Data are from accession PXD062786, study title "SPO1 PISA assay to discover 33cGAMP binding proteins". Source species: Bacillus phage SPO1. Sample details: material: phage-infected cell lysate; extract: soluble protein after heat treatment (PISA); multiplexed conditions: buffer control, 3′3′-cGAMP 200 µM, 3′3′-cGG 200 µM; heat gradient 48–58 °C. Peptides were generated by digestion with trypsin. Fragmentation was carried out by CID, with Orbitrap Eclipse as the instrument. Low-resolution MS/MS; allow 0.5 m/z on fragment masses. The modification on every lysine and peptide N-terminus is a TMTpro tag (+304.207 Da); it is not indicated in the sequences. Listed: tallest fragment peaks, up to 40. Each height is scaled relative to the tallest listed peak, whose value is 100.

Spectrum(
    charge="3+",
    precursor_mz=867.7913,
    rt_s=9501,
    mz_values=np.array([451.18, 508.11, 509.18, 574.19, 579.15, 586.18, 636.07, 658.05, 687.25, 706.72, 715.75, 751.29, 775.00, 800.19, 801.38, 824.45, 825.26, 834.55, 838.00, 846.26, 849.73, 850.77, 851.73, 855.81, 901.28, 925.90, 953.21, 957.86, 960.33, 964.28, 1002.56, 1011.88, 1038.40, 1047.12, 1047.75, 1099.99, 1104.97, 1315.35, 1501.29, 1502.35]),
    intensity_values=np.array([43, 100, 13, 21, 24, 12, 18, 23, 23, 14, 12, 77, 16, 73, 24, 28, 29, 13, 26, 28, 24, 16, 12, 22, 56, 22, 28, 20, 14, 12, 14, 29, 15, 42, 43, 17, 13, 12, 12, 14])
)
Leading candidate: GLVLITGDNQDAFDSN[Deamidated]GAGK [98%]
Mods: deamidation on N16
Precursor error: -2.2 ppm
Share of listed intensity explained: 72%
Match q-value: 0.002
Protein match: Gp21.9 (21.9, B6V2S8)
Residues: 25-44
Taxon: Bacillus phage
Precursor neutral mass: 2600.352 Da
Matched peaks: 451.18: y1, 508.11: y2, 509.18: y2 13C, 574.19: b3, 579.15: y3, 586.18: y9^2, 636.07: y4, 658.05: b10^2, 687.25: b4, 706.72: b11-H2O^2, 715.75: b11^2, 751.29: y5 or b12^2, 800.19: b5, 801.38: b5 13C, 825.26: b13^2, 838.00: y6, 901.28: y15^2 or b6, 925.90: b15^2, 953.21: y7, 957.86: y16^2, 1011.88: b17^2, 1038.40: b18-H2O^2, 1047.75: b18^2, 1315.35: b10